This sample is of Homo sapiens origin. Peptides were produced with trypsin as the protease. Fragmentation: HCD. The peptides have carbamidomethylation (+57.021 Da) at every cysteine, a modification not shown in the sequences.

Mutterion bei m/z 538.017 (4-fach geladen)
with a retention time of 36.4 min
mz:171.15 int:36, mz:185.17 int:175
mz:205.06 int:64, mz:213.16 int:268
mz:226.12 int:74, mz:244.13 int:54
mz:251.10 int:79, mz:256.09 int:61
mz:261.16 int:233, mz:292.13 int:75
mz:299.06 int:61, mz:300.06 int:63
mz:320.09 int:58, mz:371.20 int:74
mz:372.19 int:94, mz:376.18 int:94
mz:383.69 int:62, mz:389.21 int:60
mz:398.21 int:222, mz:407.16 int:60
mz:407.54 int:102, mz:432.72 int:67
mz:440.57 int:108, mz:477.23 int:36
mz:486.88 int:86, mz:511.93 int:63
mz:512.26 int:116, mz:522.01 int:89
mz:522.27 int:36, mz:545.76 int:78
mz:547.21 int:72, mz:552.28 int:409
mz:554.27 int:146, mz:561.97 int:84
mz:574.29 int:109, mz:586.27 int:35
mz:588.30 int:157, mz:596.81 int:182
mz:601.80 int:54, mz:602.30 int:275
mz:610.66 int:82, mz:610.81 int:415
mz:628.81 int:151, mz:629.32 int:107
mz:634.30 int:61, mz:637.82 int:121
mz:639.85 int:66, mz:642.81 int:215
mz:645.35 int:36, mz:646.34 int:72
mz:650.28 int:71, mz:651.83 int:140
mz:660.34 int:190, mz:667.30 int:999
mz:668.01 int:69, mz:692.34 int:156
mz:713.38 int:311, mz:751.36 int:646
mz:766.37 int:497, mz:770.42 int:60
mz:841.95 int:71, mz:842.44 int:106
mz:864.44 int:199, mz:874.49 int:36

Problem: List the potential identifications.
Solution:
* M[+15.9949]GDFGSIHRPGIVVDYQNK (99%)

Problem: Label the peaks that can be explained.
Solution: {"205.06": "b2", "244.13": "y2-NH3", "256.09": "b3-CH4SO", "261.16": "y2", "292.13": "internal FGS", "320.09": "b3", "371.20": "y3-H2O", "372.19": "y3-NH3", "383.69": "y6^2", "389.21": "y3", "407.16": "internal DYQ", "477.23": "internal VVDY", "522.01": "prec-CH4SO^4", "547.21": "b6-CH4SO", "552.28": "y4", "586.27": "b11^2", "610.66": "y16^3", "634.30": "b12-NH3^2", "642.81": "b12^2", "650.28": "y5-NH3", "667.30": "y5", "668.01": "y18^3", "692.34": "b13^2", "713.38": "y12^2", "766.37": "y6", "841.95": "y15^2"}

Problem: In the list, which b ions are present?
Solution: b2, b3, b11, b12 and b13.

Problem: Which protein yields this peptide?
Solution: DBIRD complex subunit ZNF326 (ZNF326, Q5BKZ1), residues 207 to 225.